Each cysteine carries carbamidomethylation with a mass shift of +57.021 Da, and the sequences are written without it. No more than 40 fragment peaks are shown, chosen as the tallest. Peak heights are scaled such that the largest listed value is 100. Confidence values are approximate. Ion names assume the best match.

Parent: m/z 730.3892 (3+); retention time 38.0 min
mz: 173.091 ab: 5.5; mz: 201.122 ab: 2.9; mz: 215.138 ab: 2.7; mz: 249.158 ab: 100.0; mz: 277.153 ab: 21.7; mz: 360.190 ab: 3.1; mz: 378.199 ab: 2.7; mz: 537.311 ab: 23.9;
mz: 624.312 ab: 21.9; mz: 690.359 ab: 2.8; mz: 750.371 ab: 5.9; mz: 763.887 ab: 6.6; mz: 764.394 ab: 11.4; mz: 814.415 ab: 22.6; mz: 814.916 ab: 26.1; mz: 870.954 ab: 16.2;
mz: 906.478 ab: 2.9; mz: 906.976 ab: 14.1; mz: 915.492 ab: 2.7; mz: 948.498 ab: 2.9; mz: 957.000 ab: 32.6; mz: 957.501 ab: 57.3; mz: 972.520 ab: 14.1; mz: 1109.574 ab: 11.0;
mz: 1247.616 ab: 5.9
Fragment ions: 537.311 y5+, 915.492 y8+ +SYK, 972.520 y9+ +G, 1109.574 y10+ +H, 690.359 y13++ +GNV, 763.887 y14++ +F, 814.415 y15++ +T, 870.954 y16++ +L, 906.478 y17++ +A, 957.000 y18++ +T, 277.153 b2+ +YI, 378.199 b3+ +T, 948.498 y18-NH3++, 360.190 b3-H2O+, 249.158 a2+, 173.091 internal-TA, 215.138 internal-IT, 764.394 y14++ 13C, 814.916 y15++ 13C, 957.501 y18++ 13C
First choice: YITALTFGNVHGSYKPGHVK (confident)
Modifications: none
Calculated mass: 2188.1429 Da
Intensity explained: 88%
Cleavages seen: 10 of 19
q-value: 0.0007
Stretches of unproven order: Y1-I2, G8-V10, S13-K15, P16-K20

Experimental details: The sample: organism: Homo sapiens; material: dental calculus (archaeological); extract: SP3 protein extraction, trypsin digest. enzyme=trypsin. Spectra from Q Exactive.